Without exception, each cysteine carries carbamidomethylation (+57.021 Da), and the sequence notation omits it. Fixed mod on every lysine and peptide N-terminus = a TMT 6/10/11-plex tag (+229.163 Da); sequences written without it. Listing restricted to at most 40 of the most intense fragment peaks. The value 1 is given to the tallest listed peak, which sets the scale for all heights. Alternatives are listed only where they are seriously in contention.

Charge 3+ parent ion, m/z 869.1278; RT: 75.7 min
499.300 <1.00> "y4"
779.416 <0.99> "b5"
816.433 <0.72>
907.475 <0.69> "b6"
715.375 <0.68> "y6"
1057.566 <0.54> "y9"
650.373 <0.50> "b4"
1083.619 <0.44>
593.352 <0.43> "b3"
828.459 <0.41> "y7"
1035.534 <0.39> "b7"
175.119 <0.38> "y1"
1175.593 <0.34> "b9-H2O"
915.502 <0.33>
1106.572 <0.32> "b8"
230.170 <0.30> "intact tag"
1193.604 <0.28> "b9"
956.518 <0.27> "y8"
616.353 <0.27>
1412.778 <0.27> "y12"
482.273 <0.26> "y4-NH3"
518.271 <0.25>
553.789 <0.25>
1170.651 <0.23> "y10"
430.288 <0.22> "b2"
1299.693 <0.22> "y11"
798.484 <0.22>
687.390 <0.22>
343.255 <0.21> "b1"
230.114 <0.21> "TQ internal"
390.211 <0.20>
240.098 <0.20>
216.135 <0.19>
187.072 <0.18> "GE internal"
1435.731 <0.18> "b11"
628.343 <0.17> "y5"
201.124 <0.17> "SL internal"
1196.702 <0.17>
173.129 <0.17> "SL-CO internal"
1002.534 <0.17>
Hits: {"LSYGEQQASLEITQISEPINR": "almost certain, 99%"}
Chemical formula: C110[13C]4H186N29[15N]O39 | Error: +0.7 ppm | Cleavages seen: 18 of 20 | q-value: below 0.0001 | Measured neutral mass: 2604.362 Da | Stretches of unproven order: P18-N20

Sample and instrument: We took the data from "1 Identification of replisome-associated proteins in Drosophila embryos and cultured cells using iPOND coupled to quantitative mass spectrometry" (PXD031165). The origin of the sample is Drosophila melanogaster. Conditions of this sample: extract: iPOND streptavidin pull-down of EdU-labelled nascent chromatin; multiplexed conditions: EdU pulse and thymidine chase replicates. The peptides come from proteins digested with trypsin. Fragmentation | HCD.